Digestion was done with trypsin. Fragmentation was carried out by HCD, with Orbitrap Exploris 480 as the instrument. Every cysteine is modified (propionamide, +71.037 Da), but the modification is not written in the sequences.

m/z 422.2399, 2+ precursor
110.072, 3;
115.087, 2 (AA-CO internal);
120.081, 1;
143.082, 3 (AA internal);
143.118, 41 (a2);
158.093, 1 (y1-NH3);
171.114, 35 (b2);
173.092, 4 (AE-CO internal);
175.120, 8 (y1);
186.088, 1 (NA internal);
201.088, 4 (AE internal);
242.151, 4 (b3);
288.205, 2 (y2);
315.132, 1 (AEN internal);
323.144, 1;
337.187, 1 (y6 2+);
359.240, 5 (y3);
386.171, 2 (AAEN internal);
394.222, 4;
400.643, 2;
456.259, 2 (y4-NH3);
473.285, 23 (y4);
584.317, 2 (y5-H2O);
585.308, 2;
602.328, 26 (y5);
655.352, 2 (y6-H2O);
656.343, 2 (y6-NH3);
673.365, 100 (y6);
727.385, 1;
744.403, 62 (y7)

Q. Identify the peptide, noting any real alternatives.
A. VAAENALR, very high

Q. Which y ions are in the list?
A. y1, y2, y3, y4, y5, y6 and y7.

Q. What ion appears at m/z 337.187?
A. You are looking at y6 2+ at m/z 337.187, which corresponds to the last 6 residues (AENALR), charge 2+.

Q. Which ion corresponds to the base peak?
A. That peak, m/z 673.365, is y6: the last 6 residues (AENALR), charge 1+.